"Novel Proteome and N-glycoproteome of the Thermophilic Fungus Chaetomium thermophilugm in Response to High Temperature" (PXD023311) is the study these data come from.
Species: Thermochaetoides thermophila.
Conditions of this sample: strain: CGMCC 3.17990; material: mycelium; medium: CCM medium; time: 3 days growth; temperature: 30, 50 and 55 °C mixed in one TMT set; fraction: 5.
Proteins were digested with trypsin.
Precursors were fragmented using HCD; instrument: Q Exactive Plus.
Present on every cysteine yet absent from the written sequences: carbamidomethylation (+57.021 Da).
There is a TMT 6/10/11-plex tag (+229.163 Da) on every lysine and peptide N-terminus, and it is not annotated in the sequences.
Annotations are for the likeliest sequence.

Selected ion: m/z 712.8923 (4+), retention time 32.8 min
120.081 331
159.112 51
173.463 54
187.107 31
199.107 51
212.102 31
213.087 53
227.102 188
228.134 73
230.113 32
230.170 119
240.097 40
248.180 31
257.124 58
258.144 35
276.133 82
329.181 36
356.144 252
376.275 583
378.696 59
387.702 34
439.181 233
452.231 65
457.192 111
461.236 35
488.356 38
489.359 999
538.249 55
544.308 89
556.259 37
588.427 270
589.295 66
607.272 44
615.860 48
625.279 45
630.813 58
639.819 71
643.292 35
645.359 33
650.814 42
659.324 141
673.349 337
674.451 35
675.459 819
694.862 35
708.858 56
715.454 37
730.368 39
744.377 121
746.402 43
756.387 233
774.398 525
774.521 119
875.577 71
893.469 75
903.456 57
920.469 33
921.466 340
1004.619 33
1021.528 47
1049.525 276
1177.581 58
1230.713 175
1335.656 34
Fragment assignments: y(1) +K (376.275) | y(2) +L (489.359) | y(3) +V (588.427) | y(4) +S (675.459) | y(5) +V (774.521) | y(6) +T (875.577) | y(7) +E (1004.619) | y(9) +PE (1230.713) | y(9)++ (615.860) | b(3) +AGW (544.308) | b(4) +E (673.349) | b(5) +T (774.398) | b(6) +F (921.466) | b(7) +Q (1049.525) | b(8) +Q (1177.581) | b(10) +TG (1335.656) | b(5)-H2O (756.387) | b(6)-H2O (903.456) | a(4) (645.359) | a(5) (746.402) | a(6) (893.469) | a(7) (1021.528) | internal VS-CO (159.112) | internal VS (187.107) | internal PE-CO (199.107) | internal QT-H2O (212.102) | internal PE (227.102) | internal GVA (228.134) | internal QT (230.113) | internal QQ (257.124) | internal TGV (258.144) | internal FQ (276.133) | internal TGVA (329.181) | internal PEE (356.144) | internal PEET (457.192) | internal PEETV (556.259) | internal PEETVS (643.292) | imm F (120.081) | tag ion (230.170)
Proposed peptides:
* AGWETFQQTGVALPEETVSVLK (firm)
Formula: C124[13C]8H208N28[15N]2O39 | Calculated monoisotopic mass: 2847.5424 Da | Backbone bonds with an ion: 15 of 21 | Protein match: homoisocitrate dehydrogenase (CTHT_0055150, G0SBX6) | Protein's organism: Chaetomium thermophilum | Neutral mass: 2847.540 Da | Residues whose order the peaks leave open: A1-W3, T9-G10, V11-L13, P14-E15